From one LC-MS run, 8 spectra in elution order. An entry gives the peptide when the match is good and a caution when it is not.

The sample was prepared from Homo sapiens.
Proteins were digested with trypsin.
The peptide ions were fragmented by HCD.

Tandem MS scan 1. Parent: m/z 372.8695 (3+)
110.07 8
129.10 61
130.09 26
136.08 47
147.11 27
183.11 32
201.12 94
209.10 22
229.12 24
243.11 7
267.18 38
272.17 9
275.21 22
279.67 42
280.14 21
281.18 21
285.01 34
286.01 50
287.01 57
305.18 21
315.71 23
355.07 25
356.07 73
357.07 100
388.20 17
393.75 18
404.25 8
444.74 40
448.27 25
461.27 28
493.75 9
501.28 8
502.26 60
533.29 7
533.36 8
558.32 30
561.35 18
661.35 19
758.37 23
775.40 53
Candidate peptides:
#1 LDLNQEEKK (prob. 99%)
Modifications: none
Theoretical neutral mass: 1115.5823 Da
Protein's organism: Homo sapiens
Fragment ions: 129.10 = y1-H2O, 130.09 = y1-NH3, 147.11 = y1, 201.12 = a2, 229.12 = b2, 275.21 = y2, 388.20 = y6(2+), 404.25 = y3, 444.74 = y7(2+), 493.75 = y8-NH3(2+), 502.26 = y8(2+), 533.29 = y4, 661.35 = y5, 758.37 = y6-NH3, 775.40 = y6

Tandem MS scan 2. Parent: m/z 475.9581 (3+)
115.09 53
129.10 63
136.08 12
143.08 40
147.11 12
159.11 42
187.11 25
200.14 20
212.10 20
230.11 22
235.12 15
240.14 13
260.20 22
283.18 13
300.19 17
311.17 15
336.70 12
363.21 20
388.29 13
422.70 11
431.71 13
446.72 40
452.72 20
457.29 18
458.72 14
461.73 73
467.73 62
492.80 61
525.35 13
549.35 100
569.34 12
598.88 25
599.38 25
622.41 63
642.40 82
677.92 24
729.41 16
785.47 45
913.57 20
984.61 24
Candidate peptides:
#1 AASVIAKYPHKIK (prob. 99%)
Modifications: none
Theoretical neutral mass: 1424.8504 Da
Protein's organism: Homo sapiens
Fragment ions: 115.09 = a2, 129.10 = y1-H2O, 136.08 = imm(Y), 143.08 = b2, 147.11 = y1, 159.11 = int(SV-CO), 187.11 = int(SV), 200.14 = int(AK), 212.10 = b3-H2O, 230.11 = b3, 235.12 = int(PH), 260.20 = y2, 300.19 = int(SVI), 311.17 = b4-H2O, 363.21 = int(PHK), 388.29 = y3, 457.29 = y7(2+), 492.80 = y8(2+), 525.35 = y4, 549.35 = y9(2+), 598.88 = y10(2+), 599.38 = y10(2+)+i, 622.41 = y5, 642.40 = y11(2+), 677.92 = y12(2+), 785.47 = y6, 913.57 = y7, 984.61 = y8

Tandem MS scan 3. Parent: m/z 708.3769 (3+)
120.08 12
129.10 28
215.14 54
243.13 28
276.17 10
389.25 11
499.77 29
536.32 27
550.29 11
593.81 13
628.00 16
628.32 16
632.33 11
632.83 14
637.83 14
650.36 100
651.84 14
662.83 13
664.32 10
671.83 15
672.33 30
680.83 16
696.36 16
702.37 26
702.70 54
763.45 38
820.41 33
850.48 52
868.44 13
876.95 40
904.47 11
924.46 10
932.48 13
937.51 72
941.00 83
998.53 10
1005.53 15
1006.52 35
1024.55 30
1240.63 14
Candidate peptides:
#1 LEKIRQDDTSSSINFLTR (prob. 99%)
Modifications: none
Theoretical neutral mass: 2122.1018 Da
Protein's organism: Homo sapiens
Fragment ions: 120.08 = imm(F), 215.14 = a2, 243.13 = b2, 276.17 = y2, 389.25 = y3, 499.77 = b8(2+), 536.32 = y4, 550.29 = b9(2+), 593.81 = b10(2+), 628.32 = b11-H2O(2+), 650.36 = y5, 671.83 = b12-H2O(2+), 672.33 = b12-NH3(2+), 680.83 = b12(2+), 702.37 = precursor-H2O(3+), 702.70 = precursor-NH3(3+), 763.45 = y6, 820.41 = y14(2+), 850.48 = y7, 868.44 = y15-NH3(2+), 876.95 = y15(2+), 932.48 = y16-NH3(2+), 937.51 = y8, 941.00 = y16(2+), 998.53 = b8, 1005.53 = y17(2+), 1006.52 = y9-H2O, 1024.55 = y9, 1240.63 = y11

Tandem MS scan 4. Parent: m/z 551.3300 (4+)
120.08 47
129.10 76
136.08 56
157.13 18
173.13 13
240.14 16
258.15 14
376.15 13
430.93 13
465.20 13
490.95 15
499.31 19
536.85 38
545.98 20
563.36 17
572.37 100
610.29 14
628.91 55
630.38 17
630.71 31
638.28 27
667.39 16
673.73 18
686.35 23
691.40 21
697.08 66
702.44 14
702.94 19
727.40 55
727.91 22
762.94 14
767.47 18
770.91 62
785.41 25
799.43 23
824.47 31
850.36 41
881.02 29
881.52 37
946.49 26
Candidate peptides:
#1 IAEKIDEFLATGKLRKLEK (prob. 90%)
Modifications: none
Theoretical neutral mass: 2201.2784 Da
Protein's organism: Homo sapiens
Fragment ions: 120.08 = imm(F), 129.10 = y1-H2O, 157.13 = a2, 258.15 = y2-H2O, 536.85 = y9(2+), 563.36 = y10-H2O(2+), 572.37 = y10(2+), 628.91 = y11(2+), 630.38 = y16(3+), 630.71 = y16(3+)+i, 697.08 = y18(3+), 702.44 = y12(2+), 702.94 = y12(2+)+i, 799.43 = b7, 824.47 = y14(2+), 881.02 = y15(2+), 881.52 = y15(2+)+i, 946.49 = b8

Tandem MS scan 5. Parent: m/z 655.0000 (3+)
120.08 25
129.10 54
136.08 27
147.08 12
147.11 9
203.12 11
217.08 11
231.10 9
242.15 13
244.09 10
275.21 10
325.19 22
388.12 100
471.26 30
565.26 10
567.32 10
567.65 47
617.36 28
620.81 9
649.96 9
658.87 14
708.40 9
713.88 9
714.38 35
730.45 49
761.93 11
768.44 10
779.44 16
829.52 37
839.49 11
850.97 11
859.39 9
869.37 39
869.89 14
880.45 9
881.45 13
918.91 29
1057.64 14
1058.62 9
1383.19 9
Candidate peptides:
#1 EEM[+15.9949]LQMQDIVLNEVKK (prob. 99%)
Modifications: oxidation on M3
Theoretical neutral mass: 1961.9802 Da
Protein's organism: Homo sapiens
Fragment ions: 129.10 = y1-H2O, 147.11 = y1, 231.10 = a2, 242.15 = int(LQ), 244.09 = int(QD), 275.21 = y2, 388.12 = b3-H2O, 471.26 = int(NEVK), 617.36 = y5, 658.87 = y11(2+), 714.38 = y12-NH3(2+), 730.45 = y6, 779.44 = y13(2+), 829.52 = y7, 1057.64 = y9

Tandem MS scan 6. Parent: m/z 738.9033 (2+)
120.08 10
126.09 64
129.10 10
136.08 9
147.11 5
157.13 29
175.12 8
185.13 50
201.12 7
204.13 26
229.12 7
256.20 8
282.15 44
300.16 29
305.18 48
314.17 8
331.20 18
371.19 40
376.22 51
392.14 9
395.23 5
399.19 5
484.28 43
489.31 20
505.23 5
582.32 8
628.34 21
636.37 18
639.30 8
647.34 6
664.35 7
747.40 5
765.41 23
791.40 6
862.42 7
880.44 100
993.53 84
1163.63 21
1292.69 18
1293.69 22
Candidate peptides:
#1 IAEK[+42.0106]IDEFLATGK (prob. 99%)
Modifications: acetylation on K4
Theoretical neutral mass: 1475.7872 Da
Protein's organism: Homo sapiens
Fragment ions: 120.08 = imm(F), 126.09 = imm(K(ac)-NH3), 129.10 = y1-H2O, 147.11 = y1, 157.13 = a2, 185.13 = b2, 201.12 = int(ID-CO), 204.13 = y2, 229.12 = int(ID), 282.15 = int(EK[+42.0106]-H2O), 300.16 = int(EK[+42.0106]), 305.18 = y3, 314.17 = b3, 371.19 = int(AEK[+42.0106]), 376.22 = y4, 392.14 = int(DEF), 484.28 = b4, 489.31 = y5, 505.23 = int(IDEF), 582.32 = y10(2+), 636.37 = y6, 747.40 = y7-H2O, 765.41 = y7, 880.44 = y8, 993.53 = y9, 1163.63 = y10, 1292.69 = y11, 1293.69 = y11+i

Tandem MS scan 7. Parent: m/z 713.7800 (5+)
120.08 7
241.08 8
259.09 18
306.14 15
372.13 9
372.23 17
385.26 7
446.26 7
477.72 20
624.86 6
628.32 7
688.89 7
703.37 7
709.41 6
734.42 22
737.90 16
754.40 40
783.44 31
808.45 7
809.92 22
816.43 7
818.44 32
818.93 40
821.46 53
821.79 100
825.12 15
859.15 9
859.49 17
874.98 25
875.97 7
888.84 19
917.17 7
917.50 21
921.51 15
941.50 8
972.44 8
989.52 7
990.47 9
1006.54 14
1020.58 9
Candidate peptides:
#1 IRQDDTSSSINFLTRVSGIGPSAARKFVDEGIK (prob. 90%)
Modifications: none
Theoretical neutral mass: 3563.8696 Da
Protein's organism: Homo sapiens
Fragment ions: 120.08 = imm(F), 306.14 = b5-NH3(2+), 446.26 = y4, 628.32 = b5, 734.42 = y21(3+), 737.90 = y14(2+), 783.44 = y22(3+), 821.46 = y23(3+), 821.79 = y23(3+)+i, 859.15 = y24(3+), 859.49 = y24(3+)+i, 917.17 = y26(3+), 917.50 = y8-H2O, 972.44 = b9-H2O, 989.52 = b18(2+)

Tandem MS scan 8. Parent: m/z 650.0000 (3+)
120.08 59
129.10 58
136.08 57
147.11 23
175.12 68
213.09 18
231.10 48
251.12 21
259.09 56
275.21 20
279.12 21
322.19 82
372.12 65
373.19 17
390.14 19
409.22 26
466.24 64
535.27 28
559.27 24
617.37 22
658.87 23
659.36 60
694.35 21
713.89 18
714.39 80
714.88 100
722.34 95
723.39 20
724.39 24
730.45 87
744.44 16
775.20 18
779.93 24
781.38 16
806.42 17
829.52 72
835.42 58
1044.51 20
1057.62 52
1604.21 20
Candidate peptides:
#1 EEMLQ[+0.9840]MQDIVLNEVKK (prob. 55%)
#2 EEMLQMQ[+0.9840]DIVLNEVKK (prob. 45%)
Protein's organism: Homo sapiens
Fragment ions for the first candidate: 129.10 = y1-H2O, 147.11 = y1, 231.10 = a2, 259.09 = b2, 275.21 = y2, 372.12 = b3-H2O, 390.14 = b3, 617.37 = y5, 658.87 = y11(2+), 714.39 = y12-H2O(2+), 714.88 = y12-NH3(2+), 723.39 = y12(2+), 730.45 = y6, 779.93 = y13(2+), 829.52 = y7, 1057.62 = y9